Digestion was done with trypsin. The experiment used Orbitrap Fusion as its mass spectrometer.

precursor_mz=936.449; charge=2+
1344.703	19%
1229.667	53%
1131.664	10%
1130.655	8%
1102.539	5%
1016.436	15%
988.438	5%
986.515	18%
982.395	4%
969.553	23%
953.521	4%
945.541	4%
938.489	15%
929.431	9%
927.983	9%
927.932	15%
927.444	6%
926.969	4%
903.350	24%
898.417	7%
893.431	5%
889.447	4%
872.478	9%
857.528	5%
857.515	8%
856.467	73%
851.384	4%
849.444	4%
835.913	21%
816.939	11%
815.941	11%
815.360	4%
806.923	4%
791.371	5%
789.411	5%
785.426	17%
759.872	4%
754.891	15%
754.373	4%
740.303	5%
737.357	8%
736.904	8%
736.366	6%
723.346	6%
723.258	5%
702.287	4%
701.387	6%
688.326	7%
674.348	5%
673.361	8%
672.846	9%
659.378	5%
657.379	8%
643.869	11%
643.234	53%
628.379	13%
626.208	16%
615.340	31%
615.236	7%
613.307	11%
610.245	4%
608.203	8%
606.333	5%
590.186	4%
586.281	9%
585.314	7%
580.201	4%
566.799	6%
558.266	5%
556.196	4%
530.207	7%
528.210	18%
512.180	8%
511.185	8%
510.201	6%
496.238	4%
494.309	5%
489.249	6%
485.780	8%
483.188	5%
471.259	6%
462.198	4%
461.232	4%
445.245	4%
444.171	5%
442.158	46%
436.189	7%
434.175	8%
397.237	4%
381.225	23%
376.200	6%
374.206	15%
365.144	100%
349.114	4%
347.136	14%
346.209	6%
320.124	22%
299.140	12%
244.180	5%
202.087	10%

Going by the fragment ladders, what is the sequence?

Taking the precursor at m/z 936.449 with its charge of 2+, we get a neutral mass of 1870.883 Da.

y fragments, read from the C-terminus, starting with one water and one proton (19.018):
y? 381.225: +362.207 = a stretch of undetermined residues
y? 494.309: +113.084 = L/I
y? 657.379: +163.070 = Y
y? 785.426: +128.047 = Q
y? 856.467: +71.041 = A
y? 969.553: +113.086 = L/I
y? 1229.667: +260.114 = a gap that could be L/I + M(+15.99), or P + Y
y? 1344.703: +115.036 = D
Delta mass, final y ion to intact peptide (MH+): 527.19 = a stretch of undetermined residues

b-ion ladder, read starting at the N-terminus, from a single proton (1.007):
b? 365.144: +364.137 = a stretch of undetermined residues
b? 528.210: +163.066 = Y
b? 643.234: +115.024 = D
b? 740.303: +97.069 = P
b? 903.350: +163.047 = Y
b? 1016.436: +113.086 = L/I

The steps fix <364.137>YDPYLAQYL<362.207>, where a mass stands for residues that they leave open. L stands for leucine or isoleucine, which have the same mass.

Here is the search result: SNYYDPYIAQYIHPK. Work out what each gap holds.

Gap 364.137 -> SNY (364.138)
Gap 362.207 -> HPK (362.207)
Calculated mass 1870.889 Da; observed 1870.883 Da.

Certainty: firm
Fragment annotation:
347.136  b3-18
365.144  b3
374.206  int PYI
381.225  y3
442.158  int YYD
445.245  int PYIA
494.309  y4
510.201  b4-18
511.185  b4-17
528.210  b4
615.340  y10^2
626.208  b5-17
643.234  b5
657.379  y5
672.846  y11^2
723.258  b6-17
736.366  int PYIAQY
740.303  b6
754.373  y12^2
785.426  y6
835.913  y13^2
856.467  y7
903.350  b7
927.444  parent-18^2
927.932  parent-17^2
969.553  y8
988.438  a8
1016.436  b8
1229.667  y10
1344.703  y11